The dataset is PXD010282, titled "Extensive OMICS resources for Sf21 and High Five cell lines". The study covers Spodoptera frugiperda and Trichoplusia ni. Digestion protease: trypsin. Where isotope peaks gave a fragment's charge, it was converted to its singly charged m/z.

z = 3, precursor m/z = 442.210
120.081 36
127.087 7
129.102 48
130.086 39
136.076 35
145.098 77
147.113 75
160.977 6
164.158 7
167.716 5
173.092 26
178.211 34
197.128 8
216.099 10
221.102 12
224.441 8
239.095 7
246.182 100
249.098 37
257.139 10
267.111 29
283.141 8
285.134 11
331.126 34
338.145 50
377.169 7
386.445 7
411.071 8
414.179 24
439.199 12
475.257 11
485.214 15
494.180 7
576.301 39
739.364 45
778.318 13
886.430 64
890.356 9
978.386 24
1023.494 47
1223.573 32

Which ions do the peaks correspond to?
147.113 → y1 +K
246.182 → y2 +V
475.257 → y4 +ND
576.301 → y5 +T
739.364 → y6 +Y
886.430 → y7 +F
1023.494 → y8 +H
1223.573 → y10 +AE
173.092 → b2 +TA
439.199 → b4 +EH
129.102 → y1-H2O
130.086 → y1-NH3
145.098 → a2
216.099 → int TN
249.098 → int EH-H2O
257.139 → int HF-CO
267.111 → int EH
285.134 → int HF
331.126 → int TND
338.145 → int AEH
414.179 → int EHF
485.214 → int AEHF
120.081 → imm(F)
136.076 → imm(Y)

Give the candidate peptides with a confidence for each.
TAEHFYTNDVK
Match confidence: near certain, 99%

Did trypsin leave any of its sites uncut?
No.

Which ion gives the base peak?
The peak at m/z 246.182 is assigned to y2, which represents the last 2 residues (VK), charge 1+.

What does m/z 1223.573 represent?
m/z 1223.573 is identified as y10, representing the last 10 residues (AEHFYTNDVK), charge 1+.

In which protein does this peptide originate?
NCK-interacting protein with SH3 domain isoform X1 (LOC118267140, A0A9R0F3D0, Spodoptera frugiperda), residues 533 to 543 (shared; other genes: 2).